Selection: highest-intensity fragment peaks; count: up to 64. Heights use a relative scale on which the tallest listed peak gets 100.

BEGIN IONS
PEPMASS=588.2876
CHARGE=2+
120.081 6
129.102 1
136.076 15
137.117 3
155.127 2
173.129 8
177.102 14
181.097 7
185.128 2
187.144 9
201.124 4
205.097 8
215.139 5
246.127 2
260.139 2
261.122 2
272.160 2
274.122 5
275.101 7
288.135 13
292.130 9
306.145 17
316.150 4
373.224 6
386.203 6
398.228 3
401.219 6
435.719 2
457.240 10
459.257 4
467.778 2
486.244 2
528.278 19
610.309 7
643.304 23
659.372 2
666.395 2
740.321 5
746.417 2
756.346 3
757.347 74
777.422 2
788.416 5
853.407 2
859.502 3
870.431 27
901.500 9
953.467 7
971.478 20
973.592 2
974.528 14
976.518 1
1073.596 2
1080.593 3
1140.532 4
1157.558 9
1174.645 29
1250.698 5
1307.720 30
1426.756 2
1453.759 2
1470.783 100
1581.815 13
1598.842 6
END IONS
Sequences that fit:
* GFTLNDAANSR(+10), probability 99%
Elemental formula: C42[13C]6H76N12[15N]4O18
Calculated monoisotopic mass: 1174.5606 Da
Precursor mass error: +0.0 ppm
Intensity explained: 45%
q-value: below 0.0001
Source protein: Leucine-rich PPR motif-containing protein, mitochondrial (LRPPRC, P42704)
Neutral mass: 1174.561 Da
Residues whose order the peaks leave open: G1-F2
Ions assigned:
120.081 → imm. F
177.102 → a2
185.128 → y1
187.144 → TL-CO internal
205.097 → b2
215.139 → TL internal
272.160 → y2
288.135 → b3-H2O
306.145 → b3
386.203 → y3
401.219 → b4-H2O
435.719 → y8++
457.240 → y4
486.244 → y9++
528.278 → y5
643.304 → y6
740.321 → y7-NH3
757.347 → y7
853.407 → y8-NH3
870.431 → y8
953.467 → y9-H2O
971.478 → y9

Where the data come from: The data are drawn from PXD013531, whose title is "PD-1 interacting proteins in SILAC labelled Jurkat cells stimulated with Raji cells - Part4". Species: Homo sapiens. Sample conditions: strain: Jurkat T cells with heavy-labelled Raji B cells; material: PD-1-OST affinity-purified complexes from cell lysate; extract: Strep-Tactin affinity purification. The sample was digested using trypsin. Analysis was carried out on Orbitrap Fusion Lumos. Fragment peaks have been charge-reduced to 1+ wherever their charge could be determined.